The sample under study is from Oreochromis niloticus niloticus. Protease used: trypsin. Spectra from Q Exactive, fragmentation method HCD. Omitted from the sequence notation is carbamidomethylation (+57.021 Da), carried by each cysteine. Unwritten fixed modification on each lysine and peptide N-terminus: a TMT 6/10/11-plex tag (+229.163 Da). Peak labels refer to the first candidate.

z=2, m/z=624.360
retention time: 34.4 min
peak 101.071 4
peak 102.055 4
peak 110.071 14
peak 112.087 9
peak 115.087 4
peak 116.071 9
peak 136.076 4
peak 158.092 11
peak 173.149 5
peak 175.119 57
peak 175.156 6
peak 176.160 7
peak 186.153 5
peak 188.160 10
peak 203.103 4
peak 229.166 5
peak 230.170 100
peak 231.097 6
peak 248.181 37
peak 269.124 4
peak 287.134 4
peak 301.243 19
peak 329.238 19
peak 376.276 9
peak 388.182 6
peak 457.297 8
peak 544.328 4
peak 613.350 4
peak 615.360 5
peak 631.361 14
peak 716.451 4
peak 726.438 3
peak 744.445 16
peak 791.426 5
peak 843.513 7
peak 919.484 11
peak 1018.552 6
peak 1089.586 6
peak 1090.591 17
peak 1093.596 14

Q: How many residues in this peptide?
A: Residue count: 9.

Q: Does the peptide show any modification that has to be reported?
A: No modification to report.

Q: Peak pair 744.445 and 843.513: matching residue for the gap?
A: That is a gap of 99.068, so it matches valine (V) (residue mass 99.068).

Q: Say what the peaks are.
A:
175.119 → y1 +R
791.426 → y7
919.484 → y8 +Q
329.238 → b1 +V
457.297 → b2 +Q
544.328 → b3 +S
631.361 → b4 +S
744.445 → b5 +L
843.513 → b6 +V
158.092 → y1-17
287.134 → y2-17
388.182 → y3-17
613.350 → b4-18
726.438 → b5-18
301.243 → a1
716.451 → a5
615.360 → p-18(2+)
101.071 → imm. Q
102.055 → imm. E
112.087 → imm. R-17
230.170 → whole tag

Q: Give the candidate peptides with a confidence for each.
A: VQSSLVTER [99%]